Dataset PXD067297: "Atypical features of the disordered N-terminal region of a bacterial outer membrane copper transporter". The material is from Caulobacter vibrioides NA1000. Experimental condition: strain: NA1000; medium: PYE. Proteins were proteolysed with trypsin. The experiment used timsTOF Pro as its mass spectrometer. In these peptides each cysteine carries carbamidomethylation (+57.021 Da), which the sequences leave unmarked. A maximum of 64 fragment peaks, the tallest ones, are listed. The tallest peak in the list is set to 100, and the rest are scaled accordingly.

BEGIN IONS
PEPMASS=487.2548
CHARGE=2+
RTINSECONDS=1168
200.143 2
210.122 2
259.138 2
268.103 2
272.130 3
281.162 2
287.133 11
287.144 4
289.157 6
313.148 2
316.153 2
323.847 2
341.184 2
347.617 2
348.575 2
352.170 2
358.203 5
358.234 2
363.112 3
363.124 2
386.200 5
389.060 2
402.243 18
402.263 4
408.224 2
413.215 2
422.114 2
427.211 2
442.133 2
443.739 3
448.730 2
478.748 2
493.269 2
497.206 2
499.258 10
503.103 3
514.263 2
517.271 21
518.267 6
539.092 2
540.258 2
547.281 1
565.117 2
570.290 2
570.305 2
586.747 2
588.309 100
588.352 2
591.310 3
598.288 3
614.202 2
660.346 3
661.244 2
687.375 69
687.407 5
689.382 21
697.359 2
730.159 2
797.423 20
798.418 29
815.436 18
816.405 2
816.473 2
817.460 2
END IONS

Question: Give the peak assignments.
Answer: y3+ at 289.157, y4+ at 402.243, y5+ at 517.271, y5++ at 259.138, y6+ at 588.309, y7+ at 687.375, y8+ at 815.436, y8++ at 408.224, y9++ at 443.739, b3+ at 287.133, b4+ at 386.200, y3-NH3+ at 272.130, y5-H2O+ at 499.258, y6-H2O+ at 570.305, y8-H2O+ at 797.423, y8-NH3+ at 798.418, p-NH3++ at 478.748

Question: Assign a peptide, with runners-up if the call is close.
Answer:
  SAQVADLGGR (confidence 99%)

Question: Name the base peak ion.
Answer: The peak at m/z 588.309 is the ion y6+, which here means the last 6 residues (ADLGGR), charge 1+.

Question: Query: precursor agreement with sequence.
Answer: m/z calculated: 487.2567. Resulting error: -3.9 ppm.